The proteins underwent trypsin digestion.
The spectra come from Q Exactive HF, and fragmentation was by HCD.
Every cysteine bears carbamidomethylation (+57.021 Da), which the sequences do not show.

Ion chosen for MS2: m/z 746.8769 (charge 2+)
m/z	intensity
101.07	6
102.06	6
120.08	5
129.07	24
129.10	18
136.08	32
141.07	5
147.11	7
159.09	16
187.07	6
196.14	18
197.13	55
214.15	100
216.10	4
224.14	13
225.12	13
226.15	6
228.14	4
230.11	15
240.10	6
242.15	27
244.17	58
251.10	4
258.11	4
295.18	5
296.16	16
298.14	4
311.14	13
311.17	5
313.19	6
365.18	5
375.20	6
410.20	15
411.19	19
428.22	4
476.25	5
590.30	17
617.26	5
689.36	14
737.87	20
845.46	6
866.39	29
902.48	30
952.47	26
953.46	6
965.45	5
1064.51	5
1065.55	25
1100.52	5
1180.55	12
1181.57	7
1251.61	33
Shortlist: {"QIADYGGVVNTMPK": "99%"}
Modifications: none
Elemental formula: C65H105N17O21S
Bonds covered: 11 of 13
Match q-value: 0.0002
Precursor neutral mass: 1491.739 Da
Peak identities:
214.15 → a2
244.17 → y2
1251.61 → y12
136.08 → imm. Y
902.48 → y9
242.15 → b2
1065.55 → y10
737.87 → precursor-H2O++
411.19 → b4-NH3
129.10 → y1-H2O
590.30 → y5
296.16 → b3-NH3
410.20 → b4-H2O
689.36 → y6
224.14 → b2-H2O
225.12 → b2-NH3
1180.55 → y11
147.11 → y1
187.07 → internal-AD
313.19 → b3
101.07 → a1
845.46 → y8
226.15 → y2-H2O
375.20 → y3
1100.52 → b11-H2O
476.25 → y4
295.18 → b3-H2O
216.10 → internal-NT
428.22 → b4